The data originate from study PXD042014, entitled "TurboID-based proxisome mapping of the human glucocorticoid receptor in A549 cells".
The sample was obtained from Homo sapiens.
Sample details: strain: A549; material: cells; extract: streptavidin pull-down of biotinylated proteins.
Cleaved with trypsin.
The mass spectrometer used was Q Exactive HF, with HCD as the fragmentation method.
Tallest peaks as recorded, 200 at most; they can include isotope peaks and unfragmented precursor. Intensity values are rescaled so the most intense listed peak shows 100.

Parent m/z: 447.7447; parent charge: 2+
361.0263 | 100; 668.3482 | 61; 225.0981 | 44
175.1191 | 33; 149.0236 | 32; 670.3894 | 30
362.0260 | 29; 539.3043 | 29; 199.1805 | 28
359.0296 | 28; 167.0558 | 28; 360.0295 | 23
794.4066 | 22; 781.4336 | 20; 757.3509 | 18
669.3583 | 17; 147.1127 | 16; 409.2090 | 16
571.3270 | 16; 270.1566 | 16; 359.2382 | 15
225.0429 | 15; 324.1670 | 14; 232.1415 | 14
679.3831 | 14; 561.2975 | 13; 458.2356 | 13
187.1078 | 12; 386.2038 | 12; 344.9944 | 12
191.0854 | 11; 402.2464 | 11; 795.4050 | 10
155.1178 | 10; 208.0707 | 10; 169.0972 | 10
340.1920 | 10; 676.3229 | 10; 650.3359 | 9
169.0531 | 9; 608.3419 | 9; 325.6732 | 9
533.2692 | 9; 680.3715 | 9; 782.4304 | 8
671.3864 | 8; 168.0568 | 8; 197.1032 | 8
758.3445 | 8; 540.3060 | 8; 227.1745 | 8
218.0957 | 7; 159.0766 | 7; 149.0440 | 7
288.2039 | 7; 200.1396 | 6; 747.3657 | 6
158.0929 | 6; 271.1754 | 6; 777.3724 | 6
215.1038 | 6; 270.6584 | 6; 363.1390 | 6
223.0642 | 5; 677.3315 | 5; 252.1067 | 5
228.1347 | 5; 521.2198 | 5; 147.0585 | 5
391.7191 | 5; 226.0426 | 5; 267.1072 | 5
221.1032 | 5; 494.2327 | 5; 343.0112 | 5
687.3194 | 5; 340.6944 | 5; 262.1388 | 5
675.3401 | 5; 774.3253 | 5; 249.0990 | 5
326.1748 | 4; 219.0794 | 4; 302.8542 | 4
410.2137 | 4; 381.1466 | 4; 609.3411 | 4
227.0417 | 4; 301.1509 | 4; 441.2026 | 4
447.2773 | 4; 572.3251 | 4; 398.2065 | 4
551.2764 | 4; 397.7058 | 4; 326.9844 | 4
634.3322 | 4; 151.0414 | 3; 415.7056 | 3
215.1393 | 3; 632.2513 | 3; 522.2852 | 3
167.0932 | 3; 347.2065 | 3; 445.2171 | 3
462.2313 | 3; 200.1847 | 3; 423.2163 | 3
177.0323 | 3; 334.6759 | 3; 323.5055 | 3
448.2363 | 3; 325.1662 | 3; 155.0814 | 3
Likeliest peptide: SHVLPEGR
Conf.: 98%
Alternative assignments: none close
Modified residues: none
Elemental formula: C38H63N13O12
Intensity explained: 16%
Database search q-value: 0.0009
Measured neutral mass: 893.475 Da
Peak assignments:
- b2, 225.0981
- y1, 175.1191
- y6, 670.3894
- y5, 571.3270
- b3, 324.1670
- y2, 232.1415
- y4, 458.2356
- y6 M+1, 671.3864
- a2, 197.1032
- y1-NH3, 158.0929
- y5 M+1, 572.3251